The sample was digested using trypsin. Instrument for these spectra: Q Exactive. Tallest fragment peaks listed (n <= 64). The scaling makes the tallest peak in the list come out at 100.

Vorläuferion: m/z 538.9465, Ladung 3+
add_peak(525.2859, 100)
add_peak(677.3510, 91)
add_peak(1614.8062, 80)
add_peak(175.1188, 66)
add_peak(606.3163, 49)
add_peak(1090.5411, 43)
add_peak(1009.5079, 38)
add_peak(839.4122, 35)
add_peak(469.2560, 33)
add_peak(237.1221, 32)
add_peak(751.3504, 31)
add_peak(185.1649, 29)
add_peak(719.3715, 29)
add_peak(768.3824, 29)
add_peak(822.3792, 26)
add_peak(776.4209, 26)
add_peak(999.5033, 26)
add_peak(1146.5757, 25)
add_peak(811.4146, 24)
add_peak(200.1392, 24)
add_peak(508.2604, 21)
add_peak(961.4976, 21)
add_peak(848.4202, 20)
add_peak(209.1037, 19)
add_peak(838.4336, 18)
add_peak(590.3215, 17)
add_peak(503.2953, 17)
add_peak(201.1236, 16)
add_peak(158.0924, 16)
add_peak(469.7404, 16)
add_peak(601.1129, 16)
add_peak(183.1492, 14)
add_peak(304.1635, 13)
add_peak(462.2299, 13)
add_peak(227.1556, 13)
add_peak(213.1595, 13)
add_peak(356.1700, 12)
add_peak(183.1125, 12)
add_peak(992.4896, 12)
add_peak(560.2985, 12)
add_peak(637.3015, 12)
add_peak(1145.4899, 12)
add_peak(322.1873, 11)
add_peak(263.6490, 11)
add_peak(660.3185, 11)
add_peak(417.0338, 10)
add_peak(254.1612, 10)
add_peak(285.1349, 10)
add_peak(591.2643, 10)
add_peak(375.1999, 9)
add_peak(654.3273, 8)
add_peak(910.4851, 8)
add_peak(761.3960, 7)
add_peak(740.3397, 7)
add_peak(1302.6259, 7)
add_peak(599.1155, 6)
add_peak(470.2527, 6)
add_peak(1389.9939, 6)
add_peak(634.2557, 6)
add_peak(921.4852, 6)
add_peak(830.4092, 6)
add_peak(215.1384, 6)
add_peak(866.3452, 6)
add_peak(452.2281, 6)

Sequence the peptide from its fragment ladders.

The precursor ion (m/z 538.9465, charge 3+) has a neutral mass of 1613.818 Da.

Here is the y series, read from the C-terminus and starting from water plus a proton (19.018):
y1 175.1188: +156.1010 = R
y2 322.1873: +147.0685 = F
y3 469.2560: +147.0687 = F
y4 606.3163: +137.0603 = H
y5 677.3510: +71.0347 = A
y6 776.4209: +99.0699 = V
y8 961.4976: +185.0767 = a gap (could be A + N, or G + Q, in either order)
y9 1090.5411: +129.0435 = E
y11 1302.6259: +212.0848 = a gap (could be D + P, in either order)
Last y ion to MH+: 312.20 = a mass that would fit R + R

b series from the N-terminal end, starting value H+ (1.007):
b ion 525.2859: +524.2786 = an unassigned stretch
b ion 654.3273: +129.0414 = E
b ion 768.3824: +114.0551 = N
b ion 839.4122: +71.0298 = A
b ion 1009.5079: +170.0957 = a gap (could be A + V, or G + L/I, in either order)
b ion 1146.5757: +137.0678 = H
End of the b ladder to MH+ - H2O: 450.24 = an unassigned stretch

These singly charged ions give only part of the sequence: <gap 312.20><gap 212.0848>ENAVAHFFR.

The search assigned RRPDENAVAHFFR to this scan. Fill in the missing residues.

RR weighs 312.202, for the gap of 312.20.
PD weighs 212.080, for the gap of 212.0848.
The whole peptide comes to 1613.818 Da, against 1613.818 measured.

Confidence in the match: very high, 99%
Peak identities: b4+ (525.29) | y5+ (677.35) | y1+ (175.12) | y4+ (606.32) | y9+ (1090.54) | b9+ (1009.51) | b7+ (839.41) | y3+ (469.26) | b6-NH3+ (751.35) | b6+ (768.38) | b7-NH3+ (822.38) | y6+ (776.42) | b10+ (1146.58) | a7+ (811.41) | b4-NH3+ (508.26) | y8+ (961.50) | int AH (209.10) | y1-NH3+ (158.09) | b8++ (469.74) | int AHF (356.17) | b9-NH3+ (992.49) | b5-NH3+ (637.30) | y2+ (322.19) | y5-NH3+ (660.32) | int RP (254.16) | int HF (285.13) | b5+ (654.33) | y11+ (1302.63) | y3-NH3+ (452.23)